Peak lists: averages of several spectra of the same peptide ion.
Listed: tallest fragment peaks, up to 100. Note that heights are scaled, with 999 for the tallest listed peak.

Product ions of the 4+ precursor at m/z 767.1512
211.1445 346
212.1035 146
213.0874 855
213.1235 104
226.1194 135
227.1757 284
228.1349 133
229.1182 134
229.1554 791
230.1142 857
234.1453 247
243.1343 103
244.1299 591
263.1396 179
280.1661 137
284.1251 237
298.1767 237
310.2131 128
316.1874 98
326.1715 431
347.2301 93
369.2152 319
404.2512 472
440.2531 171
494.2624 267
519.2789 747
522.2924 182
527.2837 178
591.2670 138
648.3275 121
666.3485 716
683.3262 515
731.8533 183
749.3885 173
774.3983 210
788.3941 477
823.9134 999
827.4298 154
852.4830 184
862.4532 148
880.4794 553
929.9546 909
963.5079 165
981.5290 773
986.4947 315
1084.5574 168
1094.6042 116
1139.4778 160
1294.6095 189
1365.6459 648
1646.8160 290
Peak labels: 234.1453 is y2+ | 347.2301 is y3+ | 404.2512 is y4+ | 519.2789 is y5+ | 666.3485 is y6+ | 880.4794 is y8+ | 981.5290 is y9+ | 1094.6042 is y10+ | 227.1757 is b2+ | 591.2670 is b10++ | 1294.6095 is b11+ | 1365.6459 is b12+ | 683.3262 is b12++ | 731.8533 is b13++ | 788.3941 is b14++ | 1646.8160 is b15+ | 823.9134 is b15++ | 929.9546 is b17++ | 986.4947 is b18++ | 963.5079 is y9-H2O+ | 1084.5574 is b20-H2O++ | 211.1445 is int(PL) | 213.0874 is int(PD) | 229.1182 is int(DL) | 284.1251 is int(APD) | 298.1767 is int(TIT-H2O) | 316.1874 is int(TIT) | 326.1715 is int(PDL) | 369.2152 is int(SIAP) | 494.2624 is int(PLAPD)
Putative IDs:
1) ILYDDAEHHSIAPLAPDLLTITFN(+0.98)GLSK	confident
Modified residues: deamidation on N24 | Elemental formula: C140H217N33O44 | Monoisotopic mass: 3064.5757 Da | Intensity explained: 71% | Bonds covered: 16 of 27 | Source protein: Glutamate-pyruvate aminotransferase AlaA (alaA, P0A959) | Organism: Escherichia coli | Order taken from the database: Y3-S10, P16-D17, I21-T22, S27-K28

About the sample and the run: The sample comes from Escherichia coli. The fragments were produced by HCD.